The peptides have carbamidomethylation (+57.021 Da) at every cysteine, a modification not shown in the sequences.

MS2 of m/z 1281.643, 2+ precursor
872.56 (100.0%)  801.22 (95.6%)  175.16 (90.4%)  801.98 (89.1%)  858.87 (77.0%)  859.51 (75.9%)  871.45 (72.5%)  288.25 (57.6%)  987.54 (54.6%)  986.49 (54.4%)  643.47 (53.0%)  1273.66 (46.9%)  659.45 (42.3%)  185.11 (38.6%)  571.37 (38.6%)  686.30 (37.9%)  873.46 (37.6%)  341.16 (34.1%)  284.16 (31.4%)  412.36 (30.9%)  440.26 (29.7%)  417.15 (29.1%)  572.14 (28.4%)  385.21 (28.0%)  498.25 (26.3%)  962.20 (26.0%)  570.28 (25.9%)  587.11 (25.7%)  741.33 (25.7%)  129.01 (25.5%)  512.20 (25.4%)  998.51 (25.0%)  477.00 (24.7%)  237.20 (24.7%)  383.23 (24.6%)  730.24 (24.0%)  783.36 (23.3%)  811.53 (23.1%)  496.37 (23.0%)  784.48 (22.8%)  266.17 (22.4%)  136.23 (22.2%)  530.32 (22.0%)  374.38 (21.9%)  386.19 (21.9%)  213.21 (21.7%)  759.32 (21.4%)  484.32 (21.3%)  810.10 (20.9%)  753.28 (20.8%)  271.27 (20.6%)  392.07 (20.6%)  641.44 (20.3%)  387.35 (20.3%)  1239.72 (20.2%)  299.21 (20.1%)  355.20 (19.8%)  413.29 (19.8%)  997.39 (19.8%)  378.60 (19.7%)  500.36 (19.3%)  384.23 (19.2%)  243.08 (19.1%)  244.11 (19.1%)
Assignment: SPVGVEYDDTERLDDLVSAVNIR
Est. probability: 99%
Cleavages seen: 12 of 22; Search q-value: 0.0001; Source protein: Putative major capsid protein (SPN3US_0075, G5DEG8); Taxon: Salmonella phage; Measured neutral mass: 2561.271 Da
Interpreted peaks: y1 175.16, y2 288.25, y6 659.45, y8 871.45, y9 986.49, y12^2 686.30, y14^2 801.22, y15^2 858.87, b2 185.11, b3 284.16, b4 341.16, b5 440.26, y2-NH3 271.27, y3-NH3 385.21, y4-NH3 484.32, y6-H2O 641.44, b3-H2O 266.17, imm Y 136.23

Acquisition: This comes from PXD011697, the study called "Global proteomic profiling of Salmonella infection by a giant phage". Organism: Salmonella phage SPN3US. Sample details: material: cells; medium: M9CA medium with glucose. Proteins were proteolysed with trypsin. Spectra were acquired on Orbitrap Fusion Lumos. Fragment tolerance: 0.5 m/z.